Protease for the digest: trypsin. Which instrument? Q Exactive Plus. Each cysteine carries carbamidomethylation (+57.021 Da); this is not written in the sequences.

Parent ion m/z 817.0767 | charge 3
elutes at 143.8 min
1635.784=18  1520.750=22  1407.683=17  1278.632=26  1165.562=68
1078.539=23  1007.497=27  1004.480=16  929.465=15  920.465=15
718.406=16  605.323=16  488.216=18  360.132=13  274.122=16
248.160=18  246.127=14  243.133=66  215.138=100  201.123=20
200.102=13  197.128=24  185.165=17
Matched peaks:
y2 +TK 248.160
y5 +KND 605.323
y6 +I 718.406
y8 +SD 920.465
y9 +S 1007.497
y10 +A 1078.539
y11 +S 1165.562
y12 +L 1278.632
y13 +E 1407.683
y15 +DI 1635.784
y18(2+) +CLV 1004.480
b2 +EI 243.133
a2 215.138
int. AQ 200.102
int. LS 201.123
int. CL-CO 246.127
int. CL 274.122
int. AQC 360.132
int. CLVD 488.216
Best candidate: EIAQCLVDIELSASSDIKNDTK
Est. probability: 0.99
Modified residues: only the fixed ones; Elemental formula: C102H173N27O40S; Error: +1.2 ppm; Share of listed intensity explained: 87%; Bond coverage: 12 of 21; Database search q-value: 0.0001; Precursor neutral mass: 2448.208 Da